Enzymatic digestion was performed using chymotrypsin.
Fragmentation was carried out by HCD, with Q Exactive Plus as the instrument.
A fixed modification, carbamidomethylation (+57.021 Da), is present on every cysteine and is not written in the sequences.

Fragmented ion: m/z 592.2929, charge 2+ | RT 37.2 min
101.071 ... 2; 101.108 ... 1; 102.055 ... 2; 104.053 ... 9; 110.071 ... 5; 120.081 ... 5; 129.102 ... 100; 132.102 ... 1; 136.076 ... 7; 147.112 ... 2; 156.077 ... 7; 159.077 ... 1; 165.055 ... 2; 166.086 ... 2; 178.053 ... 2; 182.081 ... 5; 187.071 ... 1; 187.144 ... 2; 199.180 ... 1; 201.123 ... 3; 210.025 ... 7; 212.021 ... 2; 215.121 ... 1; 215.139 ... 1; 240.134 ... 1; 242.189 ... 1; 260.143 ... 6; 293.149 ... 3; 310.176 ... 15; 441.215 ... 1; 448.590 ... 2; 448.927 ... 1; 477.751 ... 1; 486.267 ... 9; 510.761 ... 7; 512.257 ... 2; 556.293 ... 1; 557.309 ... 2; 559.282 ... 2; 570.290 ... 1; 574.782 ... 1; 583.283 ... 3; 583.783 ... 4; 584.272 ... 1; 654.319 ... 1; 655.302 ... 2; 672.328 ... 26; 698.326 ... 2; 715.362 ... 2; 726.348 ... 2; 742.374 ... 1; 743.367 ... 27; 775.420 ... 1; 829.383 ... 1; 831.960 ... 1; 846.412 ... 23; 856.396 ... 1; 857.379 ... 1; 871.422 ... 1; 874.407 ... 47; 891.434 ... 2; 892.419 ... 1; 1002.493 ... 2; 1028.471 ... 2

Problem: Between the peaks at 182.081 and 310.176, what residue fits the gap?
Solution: Taking the difference yields 128.095, in agreement with lysine (K), residue mass 128.095.

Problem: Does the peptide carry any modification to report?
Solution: The answer is no.

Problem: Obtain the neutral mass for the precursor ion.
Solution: 1182.571 Da. Working: subtract the proton mass 1.00728 from the m/z, then multiply by 2.

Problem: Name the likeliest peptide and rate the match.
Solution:
- RLTDADAMKY [0.99]

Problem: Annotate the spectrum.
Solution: K immonium at 101.108, M immonium at 104.053, Y immonium at 136.076, internal-DA-CO at 159.077, y1 at 182.081, internal-DA at 187.071, internal-LT-CO at 187.144, internal-LT at 215.139, internal-MK at 260.143, y2-NH3 at 293.149, y2 at 310.176, y3 at 441.215, b4 at 486.267, y4 at 512.257, b5 at 557.309, precursor-H2O++ at 583.283, precursor-NH3++ at 583.783, b6-H2O at 654.319, b6-NH3 at 655.302, b6 at 672.328, y6 at 698.326, b7-NH3 at 726.348, b7 at 743.367, a8 at 846.412, b8-H2O at 856.396, b8-NH3 at 857.379, b8 at 874.407, b9 at 1002.493

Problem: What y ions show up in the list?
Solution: y1, y2, y3, y4 and y6.

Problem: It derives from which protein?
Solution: ATP synthase F(1) complex subunit alpha, mitochondrial (ATP5F1A, P25705), residues 262 to 271.

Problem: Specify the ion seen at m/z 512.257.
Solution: The signal at m/z 512.257 corresponds to y4, namely the last 4 residues (AMKY), charge 1+.